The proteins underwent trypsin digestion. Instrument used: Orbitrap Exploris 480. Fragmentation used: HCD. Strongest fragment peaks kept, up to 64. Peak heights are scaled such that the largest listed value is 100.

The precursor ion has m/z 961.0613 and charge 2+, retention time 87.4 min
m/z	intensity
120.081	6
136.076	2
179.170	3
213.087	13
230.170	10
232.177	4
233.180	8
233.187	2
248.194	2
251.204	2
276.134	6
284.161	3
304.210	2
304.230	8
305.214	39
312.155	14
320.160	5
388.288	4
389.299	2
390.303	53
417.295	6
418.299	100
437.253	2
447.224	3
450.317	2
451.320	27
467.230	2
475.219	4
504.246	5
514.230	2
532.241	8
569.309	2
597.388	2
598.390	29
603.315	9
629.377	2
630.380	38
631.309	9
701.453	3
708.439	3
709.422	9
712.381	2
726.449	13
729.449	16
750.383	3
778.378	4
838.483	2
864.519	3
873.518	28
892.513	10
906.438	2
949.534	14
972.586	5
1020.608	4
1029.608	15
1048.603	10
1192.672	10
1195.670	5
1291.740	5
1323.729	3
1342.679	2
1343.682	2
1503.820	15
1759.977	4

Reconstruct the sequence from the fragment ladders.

Charge 2+ and m/z 961.0613 put the neutral mass of the precursor at 1920.108 Da.

We read the y series from the C-terminus, starting from water plus a proton (19.018):
y1 451.320: +432.302 = K(+304.21)
y2 598.390: +147.070 = F
y3 726.449: +128.059 = Q
y4 873.518: +147.069 = F
y5 972.586: +99.068 = V
y6 1029.608: +57.022 = G
y7 1192.672: +163.064 = Y
y8 1291.740: +99.068 = V
y10 1503.820: +212.080 = maybe D + P; order not shown
Step from the last y ion to MH+: 417.30 = L/I with the terminal +304.21

b series read N-terminus first; origin at a proton (1.007):
b1 418.299: +417.292 = L/I with the terminal +304.21
b3 630.380: +212.081 = maybe D + P; order not shown
b4 729.449: +99.069 = V
b5 892.513: +163.064 = Y
b6 949.534: +57.021 = G
b7 1048.603: +99.069 = V
b8 1195.670: +147.067 = F
b9 1323.729: +128.059 = Q
Remainder from the last b ion to MH+ minus water: 579.38 = maybe F + K(+304.21); order not shown

That gives [+304.2071]-L<212.081>VYGVFQFK[+304.2071]; these steps do not settle the rest. L = Leu or Ile.

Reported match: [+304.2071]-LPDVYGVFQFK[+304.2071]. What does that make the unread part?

PD accounts for the 212.081 gap (calc. 212.080).
Total: 1920.101 Da calculated, 1920.108 Da from the precursor.

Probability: 99%
Peak labels:
mz,ion
120.081,imm F
136.076,imm Y
213.087,int PD
276.134,int FQ
305.214,cleaved tag
312.155,int PDV
320.160,int VYG
390.303,a1
418.299,b1
451.320,y1
467.230,int YGVF
475.219,int PDVY
532.241,int PDVYG
598.390,y2
630.380,b3
631.309,int PDVYGV
701.453,a4
708.439,y3-18
709.422,y3-17
726.449,y3
729.449,b4
864.519,a5
873.518,y4
892.513,b5
949.534,b6
972.586,y5
1020.608,a7
1029.608,y6
1048.603,b7
1192.672,y7
1195.670,b8
1291.740,y8
1323.729,b9
1503.820,y10